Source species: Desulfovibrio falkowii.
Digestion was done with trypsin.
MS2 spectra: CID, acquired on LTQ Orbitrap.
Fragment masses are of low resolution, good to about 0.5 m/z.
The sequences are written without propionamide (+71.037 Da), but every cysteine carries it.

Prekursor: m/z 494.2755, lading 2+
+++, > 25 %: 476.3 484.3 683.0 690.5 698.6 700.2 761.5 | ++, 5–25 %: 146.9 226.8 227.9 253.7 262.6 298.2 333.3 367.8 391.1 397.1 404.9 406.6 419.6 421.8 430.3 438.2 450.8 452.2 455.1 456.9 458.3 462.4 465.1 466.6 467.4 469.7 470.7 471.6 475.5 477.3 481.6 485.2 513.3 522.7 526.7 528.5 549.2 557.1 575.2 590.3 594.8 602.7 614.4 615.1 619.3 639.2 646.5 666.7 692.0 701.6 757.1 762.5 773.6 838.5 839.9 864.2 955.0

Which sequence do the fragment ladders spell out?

Since the precursor at m/z 494.2755 has charge 2+, its neutral mass is 986.536 Da.

y ions, from the C-terminus, starting at water plus a proton (19.018):
y? 391.1: +372.1 = a mass that would fit W + W
y? 575.2: +184.1 = a gap that could be A + L/I, or P + S
y? 690.5: +115.3 = D
y? 761.5: +71.0 = A
From the end of the y ladder to the whole peptide (MH+): 226.0 = a gap that could be E + P, or L/I + L/I

b ions, from the N-terminus, starting at a proton (1.007):
b? 298.2: +297.2 = a gap that this step does not resolve
b? 484.3: +186.1 = a gap that could be W, or A + D, or E + G, or S + V

Across the two ladders, b 484.3 to the complement of y 575.2: 70.9 = A
Across the two ladders, b 484.3 to the complement of y 391.1: 113.2 = L/I

The steps fix [226.0]ADAL[372.1], where a mass stands for residues that they leave open. L = Leu or Ile.

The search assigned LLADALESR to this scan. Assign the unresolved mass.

LL accounts for the 226.0 gap (calc. 226.168).
ESR accounts for the 372.1 gap (calc. 372.176).
The whole peptide comes to 986.540 Da, against 986.536 measured.

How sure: secure, 99%
Marked peaks:
298.2  b3
391.1  y3
484.3  b5
575.2  y5
690.5  y6
761.5  y7
762.5  y7 isotope